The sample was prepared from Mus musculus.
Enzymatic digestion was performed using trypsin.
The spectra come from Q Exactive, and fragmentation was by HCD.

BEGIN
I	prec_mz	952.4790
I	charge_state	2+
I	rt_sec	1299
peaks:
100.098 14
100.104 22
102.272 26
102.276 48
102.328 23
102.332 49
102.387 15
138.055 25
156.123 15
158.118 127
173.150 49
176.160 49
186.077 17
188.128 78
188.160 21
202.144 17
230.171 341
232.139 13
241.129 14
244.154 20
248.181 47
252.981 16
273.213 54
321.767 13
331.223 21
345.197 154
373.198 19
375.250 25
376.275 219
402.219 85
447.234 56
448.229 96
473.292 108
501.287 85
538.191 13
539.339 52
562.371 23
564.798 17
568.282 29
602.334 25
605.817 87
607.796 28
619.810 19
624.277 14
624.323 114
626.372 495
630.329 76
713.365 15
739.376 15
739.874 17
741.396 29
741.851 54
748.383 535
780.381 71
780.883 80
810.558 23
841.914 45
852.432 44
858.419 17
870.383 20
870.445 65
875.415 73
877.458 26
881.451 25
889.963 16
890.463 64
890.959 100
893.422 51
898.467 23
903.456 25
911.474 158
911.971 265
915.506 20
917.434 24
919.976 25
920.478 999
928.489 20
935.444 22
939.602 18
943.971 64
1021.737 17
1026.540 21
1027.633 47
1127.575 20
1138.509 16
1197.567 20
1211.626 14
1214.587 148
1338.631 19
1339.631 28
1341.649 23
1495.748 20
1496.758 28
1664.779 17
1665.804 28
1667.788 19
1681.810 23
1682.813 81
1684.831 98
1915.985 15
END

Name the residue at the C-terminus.
Residue: lysine (K).

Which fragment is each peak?
376.275  y(1)
539.339  y(2)
626.372  y(3)
741.396  y(4)
870.445  y(5)
1026.540  y(6)
780.381  y(11)(2+)
345.197  b(1)
402.219  b(2)
501.287  b(3)
630.329  b(4)
852.432  y(5)-H2O
748.383  y(11)-CH4SO(2+)
713.365  b(5)-CH4SO
1214.587  b(9)-CH4SO
473.292  a(3)
602.334  a(4)
920.478  precursor-CH4SO(2+)
943.971  precursor-NH3(2+)
230.171  whole tag
780.883  y(11)(2+) iso1

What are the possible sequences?
- [TMT6plex]-DGVEM[Oxidation]TREDSYK[TMT6plex], probability 99%

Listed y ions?
y1, y2, y3, y4, y5, y6 and y11.

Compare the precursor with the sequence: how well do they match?
Theory gives m/z 952.4772; the error is then +1.9 ppm.